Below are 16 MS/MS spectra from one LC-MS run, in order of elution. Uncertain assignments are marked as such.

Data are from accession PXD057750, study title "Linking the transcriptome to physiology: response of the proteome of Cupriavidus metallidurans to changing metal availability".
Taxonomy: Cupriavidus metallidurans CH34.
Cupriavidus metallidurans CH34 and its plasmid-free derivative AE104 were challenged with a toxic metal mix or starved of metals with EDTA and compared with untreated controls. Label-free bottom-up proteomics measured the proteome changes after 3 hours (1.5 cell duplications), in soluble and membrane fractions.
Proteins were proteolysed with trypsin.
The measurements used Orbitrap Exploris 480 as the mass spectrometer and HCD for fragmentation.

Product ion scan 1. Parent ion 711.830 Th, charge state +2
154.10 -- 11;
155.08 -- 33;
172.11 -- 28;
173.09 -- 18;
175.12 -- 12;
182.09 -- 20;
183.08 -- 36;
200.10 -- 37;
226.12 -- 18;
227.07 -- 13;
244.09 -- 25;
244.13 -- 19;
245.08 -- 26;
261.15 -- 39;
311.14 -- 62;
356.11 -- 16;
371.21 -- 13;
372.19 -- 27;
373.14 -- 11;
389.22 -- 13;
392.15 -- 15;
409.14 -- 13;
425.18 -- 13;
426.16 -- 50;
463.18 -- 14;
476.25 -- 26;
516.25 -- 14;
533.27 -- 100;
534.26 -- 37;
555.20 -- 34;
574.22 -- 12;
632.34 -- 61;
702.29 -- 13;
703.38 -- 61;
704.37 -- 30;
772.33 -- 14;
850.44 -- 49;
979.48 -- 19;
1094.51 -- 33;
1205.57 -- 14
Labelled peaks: 261.15: y2 | 389.22: y3 | 476.25: y4 | 533.27: y5 | 632.34: y6 | 703.38: y7 | 850.44: y8 | 979.48: y9 | 1094.51: y10 | 200.10: b2 | 244.13: y2-NH3 | 371.21: y3-H2O | 372.19: y3-NH3 | 516.25: y5-NH3 | 182.09: b2-H2O | 183.08: b2-NH3 | 311.14: b3-NH3 | 425.18: b4-H2O | 426.16: b4-NH3 | 555.20: b5-NH3 | 772.33: b7-H2O | 172.11: a2 | 227.07: internal DE-H2O | 244.09: internal QD | 245.08: internal DE | 373.14: internal QDE | 392.15: internal DEF | 463.18: internal DEFA
Proposed sequence: QAQDEFAVGSQNK as its M+1 isotope, 65% or QAQ(deam)DEFAVGSQNK, 20%
The 1 Da shift has two readings: isotope or deamidation.

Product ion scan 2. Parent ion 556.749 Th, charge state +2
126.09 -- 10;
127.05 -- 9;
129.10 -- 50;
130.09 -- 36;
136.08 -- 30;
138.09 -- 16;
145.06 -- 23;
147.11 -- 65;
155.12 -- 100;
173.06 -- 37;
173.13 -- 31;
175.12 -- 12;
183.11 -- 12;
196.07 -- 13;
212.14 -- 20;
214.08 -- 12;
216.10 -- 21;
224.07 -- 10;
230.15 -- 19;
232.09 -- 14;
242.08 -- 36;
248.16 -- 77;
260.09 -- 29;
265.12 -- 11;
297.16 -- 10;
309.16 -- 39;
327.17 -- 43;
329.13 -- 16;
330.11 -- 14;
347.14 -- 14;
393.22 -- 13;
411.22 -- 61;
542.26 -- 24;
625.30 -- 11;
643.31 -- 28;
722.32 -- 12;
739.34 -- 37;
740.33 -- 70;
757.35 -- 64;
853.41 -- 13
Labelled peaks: 147.11: y1 | 248.16: y2 | 411.22: y3 | 542.26: y4 | 643.31: y5 | 740.33: y6 | 853.41: y7 | 173.06: b2 | 260.09: b3 | 129.10: y1-H2O | 130.09: y1-NH3 | 230.15: y2-H2O | 393.22: y3-H2O | 625.30: y5-H2O | 722.32: y6-H2O | 242.08: b3-H2O | 145.06: a2 | 232.09: a3 | 265.12: internal YT | 330.11: internal N(-nh3)TM | 136.08: imm(Y)
Proposed sequence: DGSIN(-nh3)TMYTK, 70%

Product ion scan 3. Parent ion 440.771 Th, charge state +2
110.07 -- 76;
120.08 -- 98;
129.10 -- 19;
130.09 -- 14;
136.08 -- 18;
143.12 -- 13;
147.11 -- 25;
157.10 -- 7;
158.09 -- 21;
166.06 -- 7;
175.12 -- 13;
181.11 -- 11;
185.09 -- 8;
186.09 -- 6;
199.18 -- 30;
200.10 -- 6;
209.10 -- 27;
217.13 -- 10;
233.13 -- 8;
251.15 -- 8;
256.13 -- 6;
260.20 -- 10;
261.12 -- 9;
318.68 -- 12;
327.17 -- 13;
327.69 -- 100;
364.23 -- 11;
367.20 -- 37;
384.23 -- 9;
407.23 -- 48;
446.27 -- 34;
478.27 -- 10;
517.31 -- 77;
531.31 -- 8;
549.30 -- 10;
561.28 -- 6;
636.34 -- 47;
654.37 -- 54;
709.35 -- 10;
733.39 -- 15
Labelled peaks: 175.12: y1 | 446.27: y4 | 517.31: y5 | 654.37: y6 | 327.69: y6^2+ | 384.23: y7^2+ | 364.23: b3 | 158.09: y1-NH3 | 318.68: y6-H2O^2+ | 199.18: a2 | 181.11: internal HA-CO | 209.10: internal HA | 251.15: internal IH | 110.07: imm(H)
Proposed sequence: IIHATIGR, 99%

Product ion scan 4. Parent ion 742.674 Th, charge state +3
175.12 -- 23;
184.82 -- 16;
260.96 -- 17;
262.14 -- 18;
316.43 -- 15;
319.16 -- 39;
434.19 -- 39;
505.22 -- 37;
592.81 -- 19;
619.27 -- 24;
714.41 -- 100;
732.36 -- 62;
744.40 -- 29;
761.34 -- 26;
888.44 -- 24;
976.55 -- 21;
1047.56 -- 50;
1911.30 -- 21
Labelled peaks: 262.14: y2 | 319.16: y3 | 434.19: y4 | 505.22: y5 | 619.27: y6 | 732.36: y7 | 888.44: y9 | 761.34: internal PNKEEY
Proposed sequence: IPNKEEYM(ox)ADMGVLNAN(deam)GDK, 50% or IPNKEEYMADM(ox)GVLNAN(deam)GDK, 40%
The site of the modification is ambiguous.

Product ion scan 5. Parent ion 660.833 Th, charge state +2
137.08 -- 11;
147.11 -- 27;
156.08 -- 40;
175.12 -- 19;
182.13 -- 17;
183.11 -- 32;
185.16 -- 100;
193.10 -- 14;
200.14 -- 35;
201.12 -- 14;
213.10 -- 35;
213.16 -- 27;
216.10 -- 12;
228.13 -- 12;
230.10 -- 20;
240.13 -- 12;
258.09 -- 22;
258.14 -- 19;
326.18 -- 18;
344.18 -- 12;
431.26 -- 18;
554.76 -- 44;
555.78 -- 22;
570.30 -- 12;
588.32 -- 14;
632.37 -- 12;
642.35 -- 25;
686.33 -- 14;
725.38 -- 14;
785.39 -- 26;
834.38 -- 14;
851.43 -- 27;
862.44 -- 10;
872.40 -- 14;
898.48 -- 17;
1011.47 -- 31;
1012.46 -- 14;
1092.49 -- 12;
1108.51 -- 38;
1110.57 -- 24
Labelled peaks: 147.11: y1 | 431.26: y4 | 851.43: y7 | 1108.51: y9 | 554.76: y9^2+ | 213.16: b2 | 258.14: y2-NH3 | 872.40: b7-H2O | 185.16: a2
Proposed sequence: VIPC(cam)W(kyn)TEGVQK, 85%

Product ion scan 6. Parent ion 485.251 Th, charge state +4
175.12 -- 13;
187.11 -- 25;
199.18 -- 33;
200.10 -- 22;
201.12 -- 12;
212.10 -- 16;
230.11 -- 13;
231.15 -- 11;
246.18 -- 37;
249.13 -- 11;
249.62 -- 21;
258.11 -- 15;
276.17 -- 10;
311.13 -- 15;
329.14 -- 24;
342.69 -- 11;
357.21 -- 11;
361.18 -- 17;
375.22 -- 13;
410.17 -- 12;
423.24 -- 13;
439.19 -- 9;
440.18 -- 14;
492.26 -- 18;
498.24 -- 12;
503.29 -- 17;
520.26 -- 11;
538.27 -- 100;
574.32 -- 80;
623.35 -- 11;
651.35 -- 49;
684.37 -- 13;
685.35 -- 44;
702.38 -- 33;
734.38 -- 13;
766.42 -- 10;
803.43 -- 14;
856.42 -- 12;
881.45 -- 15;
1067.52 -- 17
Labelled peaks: 175.12: y1 | 361.18: y3 | 498.24: y4 | 249.62: y4^2+ | 856.42: y15^2+ | 199.18: a2
Proposed sequence: IIDVARPNLDADFHGQ(deam)R, 45%

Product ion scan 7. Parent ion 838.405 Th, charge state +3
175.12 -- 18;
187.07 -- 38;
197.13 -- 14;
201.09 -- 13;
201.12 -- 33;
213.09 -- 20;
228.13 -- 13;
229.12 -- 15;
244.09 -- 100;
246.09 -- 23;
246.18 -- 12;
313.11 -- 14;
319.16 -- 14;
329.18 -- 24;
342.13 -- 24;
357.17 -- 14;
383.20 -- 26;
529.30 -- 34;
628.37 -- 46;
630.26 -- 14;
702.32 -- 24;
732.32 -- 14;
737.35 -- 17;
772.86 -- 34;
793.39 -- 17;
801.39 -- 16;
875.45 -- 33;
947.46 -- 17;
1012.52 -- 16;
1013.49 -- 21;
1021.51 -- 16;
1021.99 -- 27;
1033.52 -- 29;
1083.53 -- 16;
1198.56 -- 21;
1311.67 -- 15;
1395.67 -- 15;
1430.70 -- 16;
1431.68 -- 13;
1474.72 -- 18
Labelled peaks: 319.16: y3 | 529.30: y5 | 875.45: y9 | 1012.52: y10 | 1083.53: y11 | 801.39: y15^2+ | 1021.51: y19^2+ | 187.07: b2 | 244.09: b3 | 357.17: b4 | 329.18: a4 | 342.13: internal PDE | 383.20: internal PLGD | 732.32: internal PDEVQY
Proposed sequence: DAGINPDEVQYLNAHGTSTPLGDK as its M+1 isotope, 60% or DAGINPDEVQYLN(deam)AHGTSTPLGDK, 30%
The 1 Da shift has two readings: isotope or deamidation.

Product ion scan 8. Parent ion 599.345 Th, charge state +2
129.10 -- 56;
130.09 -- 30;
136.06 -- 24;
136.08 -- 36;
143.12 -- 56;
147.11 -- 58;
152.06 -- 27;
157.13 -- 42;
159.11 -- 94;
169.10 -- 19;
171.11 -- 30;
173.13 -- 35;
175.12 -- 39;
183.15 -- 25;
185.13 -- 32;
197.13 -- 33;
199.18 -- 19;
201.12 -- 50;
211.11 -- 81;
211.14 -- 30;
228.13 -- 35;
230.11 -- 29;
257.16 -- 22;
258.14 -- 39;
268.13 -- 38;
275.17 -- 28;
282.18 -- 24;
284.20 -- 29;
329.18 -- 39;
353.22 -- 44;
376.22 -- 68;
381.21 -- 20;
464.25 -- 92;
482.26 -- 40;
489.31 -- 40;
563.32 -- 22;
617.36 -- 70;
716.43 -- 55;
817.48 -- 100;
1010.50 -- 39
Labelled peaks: 147.11: y1 | 275.17: y2 | 376.22: y3 | 489.31: y4 | 617.36: y5 | 716.43: y6 | 817.48: y7 | 211.11: b2 | 268.13: b3 | 381.21: b4 | 482.26: b5 | 129.10: y1-H2O | 130.09: y1-NH3 | 257.16: y2-H2O | 258.14: y2-NH3 | 464.25: b5-H2O | 563.32: b6-H2O | 353.22: a4 | 143.12: internal GL-CO | 171.11: internal GL | 173.13: internal TV-CO | 201.12: internal TV | 228.13: internal VQ | 230.11: internal TQ | 329.18: internal TVQ
Proposed sequence: LN(-nh3)GLTVQITQK, 65%

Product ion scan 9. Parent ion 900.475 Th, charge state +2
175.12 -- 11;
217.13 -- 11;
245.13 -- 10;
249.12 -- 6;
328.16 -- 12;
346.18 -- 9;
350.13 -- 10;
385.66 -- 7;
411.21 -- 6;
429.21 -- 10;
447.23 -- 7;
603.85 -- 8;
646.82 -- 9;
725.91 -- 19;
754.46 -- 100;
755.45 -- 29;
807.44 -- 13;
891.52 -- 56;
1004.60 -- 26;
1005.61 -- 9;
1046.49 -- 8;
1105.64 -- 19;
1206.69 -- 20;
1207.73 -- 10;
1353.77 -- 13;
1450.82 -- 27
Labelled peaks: 175.12: y1 | 754.46: y7 | 891.52: y8 | 1004.60: y9 | 1105.64: y10 | 1206.69: y11 | 603.85: y11^2+ | 1353.77: y12 | 1450.82: y13 | 725.91: y13^2+ | 807.44: y14^2+ | 350.13: b3 | 1046.49: b9 | 217.13: internal PF-CO | 245.13: internal PF | 249.12: internal FT | 328.16: internal PFT-H2O | 346.18: internal PFT
Proposed sequence: ADYPFTTLHPNLGVVR, 99%

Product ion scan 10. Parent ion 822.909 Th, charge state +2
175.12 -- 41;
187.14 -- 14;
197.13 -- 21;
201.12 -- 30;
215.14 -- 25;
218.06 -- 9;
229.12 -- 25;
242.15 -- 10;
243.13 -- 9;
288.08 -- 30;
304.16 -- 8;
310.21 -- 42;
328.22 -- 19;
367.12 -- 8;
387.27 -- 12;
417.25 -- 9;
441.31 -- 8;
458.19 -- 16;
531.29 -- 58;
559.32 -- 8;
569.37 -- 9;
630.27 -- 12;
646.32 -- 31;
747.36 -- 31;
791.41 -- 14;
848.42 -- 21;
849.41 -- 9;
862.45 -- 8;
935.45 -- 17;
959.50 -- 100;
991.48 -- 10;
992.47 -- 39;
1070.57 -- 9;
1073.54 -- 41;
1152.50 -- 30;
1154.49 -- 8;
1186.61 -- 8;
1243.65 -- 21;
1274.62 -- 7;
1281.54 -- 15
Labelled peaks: 175.12: y1 | 387.27: y3 | 559.32: y5 | 791.41: y7 | 862.45: y8 | 959.50: y9 | 1073.54: y10 | 1243.65: y12 | 288.08: b3 | 458.19: b5
Proposed sequence: DGDLGLNPATMGDVIR as its M+1 isotope, 99%

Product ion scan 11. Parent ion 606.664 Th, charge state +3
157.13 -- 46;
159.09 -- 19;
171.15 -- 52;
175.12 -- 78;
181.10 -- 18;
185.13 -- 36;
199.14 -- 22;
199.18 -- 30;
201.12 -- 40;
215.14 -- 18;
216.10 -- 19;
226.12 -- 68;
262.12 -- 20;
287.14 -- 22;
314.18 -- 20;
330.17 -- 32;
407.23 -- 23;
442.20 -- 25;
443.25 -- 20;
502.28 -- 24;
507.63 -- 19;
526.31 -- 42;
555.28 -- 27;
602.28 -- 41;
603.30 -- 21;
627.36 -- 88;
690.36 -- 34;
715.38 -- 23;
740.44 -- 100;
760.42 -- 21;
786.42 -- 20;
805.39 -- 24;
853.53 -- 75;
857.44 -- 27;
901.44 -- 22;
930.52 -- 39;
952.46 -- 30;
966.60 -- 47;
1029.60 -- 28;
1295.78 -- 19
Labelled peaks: 175.12: y1 | 526.31: y4 | 627.36: y5 | 314.18: y5^2+ | 740.44: y6 | 853.53: y7 | 966.60: y8 | 1295.78: y11 | 507.63: y13^3+ | 715.38: b13^2+ | 330.17: internal TDI | 442.20: internal PQTD | 443.25: internal TDII | 555.28: internal PQTDI
Proposed sequence: (pyro)-EGEPQTDIIILTHLTR, 65%

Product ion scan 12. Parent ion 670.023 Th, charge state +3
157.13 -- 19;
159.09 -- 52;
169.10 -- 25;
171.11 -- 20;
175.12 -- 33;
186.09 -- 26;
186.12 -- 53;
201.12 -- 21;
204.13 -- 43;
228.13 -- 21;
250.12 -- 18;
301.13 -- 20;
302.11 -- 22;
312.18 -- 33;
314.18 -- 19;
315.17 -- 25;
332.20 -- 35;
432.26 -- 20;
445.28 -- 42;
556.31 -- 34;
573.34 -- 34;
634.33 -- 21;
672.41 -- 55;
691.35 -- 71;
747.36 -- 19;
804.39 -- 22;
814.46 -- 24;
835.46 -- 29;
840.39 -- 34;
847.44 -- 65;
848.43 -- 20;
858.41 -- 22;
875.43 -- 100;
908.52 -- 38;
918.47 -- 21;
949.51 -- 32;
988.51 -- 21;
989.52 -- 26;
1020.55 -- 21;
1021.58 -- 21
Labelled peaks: 204.13: y2 | 332.20: y3 | 445.28: y4 | 573.34: y5 | 672.41: y6 | 835.46: y7 | 949.51: y8 | 1020.55: y9 | 747.36: b6 | 804.39: b7 | 875.43: b8 | 988.51: b9 | 186.12: y2-H2O | 314.18: y3-H2O | 315.17: y3-NH3 | 556.31: y5-NH3 | 858.41: b8-NH3 | 201.12: a2 | 186.09: internal AN | 228.13: internal VQ | 989.52: b9 M+1
Proposed sequence: DLK(cam)AFDGALANYVQLQGK, 60% or (cam)-DLKAFDGALANYVQLQGK, 5%
The site of the modification is ambiguous.

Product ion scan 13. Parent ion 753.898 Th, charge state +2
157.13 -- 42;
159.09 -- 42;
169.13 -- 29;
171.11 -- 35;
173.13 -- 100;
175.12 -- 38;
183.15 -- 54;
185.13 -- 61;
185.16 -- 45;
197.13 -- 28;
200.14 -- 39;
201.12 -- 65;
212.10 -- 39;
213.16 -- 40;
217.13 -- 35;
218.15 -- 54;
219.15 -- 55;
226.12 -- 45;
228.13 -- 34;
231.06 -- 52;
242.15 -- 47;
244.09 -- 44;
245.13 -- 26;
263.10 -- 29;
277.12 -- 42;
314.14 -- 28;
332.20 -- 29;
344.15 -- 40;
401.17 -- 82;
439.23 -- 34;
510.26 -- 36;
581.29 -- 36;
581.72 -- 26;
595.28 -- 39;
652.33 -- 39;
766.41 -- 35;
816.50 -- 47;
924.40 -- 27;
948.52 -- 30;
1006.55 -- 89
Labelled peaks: 439.23: y3 | 510.26: y4 | 581.29: y5 | 652.33: y6 | 1006.55: y9 | 231.06: b2 | 344.15: b3 | 401.17: b4
Proposed sequence: DDLGVLQLAAAYEK as its M+1 isotope, 99%

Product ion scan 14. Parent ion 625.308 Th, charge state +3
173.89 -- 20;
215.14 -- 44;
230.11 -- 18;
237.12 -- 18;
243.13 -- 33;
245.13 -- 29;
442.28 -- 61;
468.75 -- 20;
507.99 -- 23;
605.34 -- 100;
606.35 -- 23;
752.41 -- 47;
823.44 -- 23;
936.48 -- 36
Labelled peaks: 442.28: y4 | 605.34: y5 | 752.41: y6 | 823.44: y7 | 243.13: b2 | 215.14: a2
Proposed sequence: LEAFSSFN(deam)GPAFYGLPR, 90%

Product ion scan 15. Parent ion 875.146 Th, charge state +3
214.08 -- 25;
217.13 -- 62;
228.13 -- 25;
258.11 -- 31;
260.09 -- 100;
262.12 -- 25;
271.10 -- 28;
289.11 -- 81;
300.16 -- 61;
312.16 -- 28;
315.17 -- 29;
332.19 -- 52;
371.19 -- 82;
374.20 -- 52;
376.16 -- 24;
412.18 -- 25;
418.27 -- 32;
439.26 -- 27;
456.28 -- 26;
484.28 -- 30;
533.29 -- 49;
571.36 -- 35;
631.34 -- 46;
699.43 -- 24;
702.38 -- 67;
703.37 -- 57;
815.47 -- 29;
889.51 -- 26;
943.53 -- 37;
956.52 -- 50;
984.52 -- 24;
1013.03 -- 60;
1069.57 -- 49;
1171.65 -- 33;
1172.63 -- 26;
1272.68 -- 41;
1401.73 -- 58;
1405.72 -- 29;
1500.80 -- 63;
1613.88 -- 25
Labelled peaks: 571.36: y5 | 699.43: y7 | 956.52: y9 | 1171.65: y11 | 1272.68: y12 | 1401.73: y13 | 1500.80: y14 | 1613.88: y15 | 984.52: y19^2+ | 1013.03: y20^2+ | 1069.57: y21^2+ | 300.16: b3 | 371.19: b4 | 484.28: b5 | 456.28: a5 | 228.13: internal LGG | 258.11: internal EGA
Proposed sequence: GLEALLGGPAEIVETSKQEGAPSVLR as its M+2 isotope, 99%

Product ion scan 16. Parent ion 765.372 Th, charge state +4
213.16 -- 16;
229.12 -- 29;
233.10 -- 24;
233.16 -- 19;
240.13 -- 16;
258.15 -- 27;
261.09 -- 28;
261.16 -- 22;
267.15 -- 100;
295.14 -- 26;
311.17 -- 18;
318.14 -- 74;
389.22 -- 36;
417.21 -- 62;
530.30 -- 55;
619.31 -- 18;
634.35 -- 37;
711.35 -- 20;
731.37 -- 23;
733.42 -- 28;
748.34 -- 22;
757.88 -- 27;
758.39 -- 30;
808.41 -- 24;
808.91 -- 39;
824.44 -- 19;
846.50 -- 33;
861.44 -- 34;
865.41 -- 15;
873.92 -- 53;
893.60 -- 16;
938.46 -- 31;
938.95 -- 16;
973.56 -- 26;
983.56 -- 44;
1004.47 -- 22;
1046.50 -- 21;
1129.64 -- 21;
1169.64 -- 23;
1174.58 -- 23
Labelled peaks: 634.35: y5 | 733.42: y6 | 846.50: y7 | 983.56: y8 | 1169.64: y9 | 757.88: y12^2+ | 808.41: y13^2+ | 873.92: y14^2+ | 938.46: y15^2+ | 1174.58: y19^2+ | 295.14: b2 | 711.35: b6 | 824.44: b7 | 865.41: y14-NH3^2+ | 267.15: a2 | 213.16: internal VL | 229.12: internal VE | 233.10: internal MT | 261.09: internal EM | 318.14: internal PGY | 417.21: internal PGYV | 530.30: internal PGYVL | 808.91: y13^2+ M+1
Proposed sequence: FFPGYVLVEMEMTDETWHLVK(cam)NTSK, 65% or FFPGYVLVEMEMTDETWHLVKNTSK(cam), 5%
The site of the modification is ambiguous.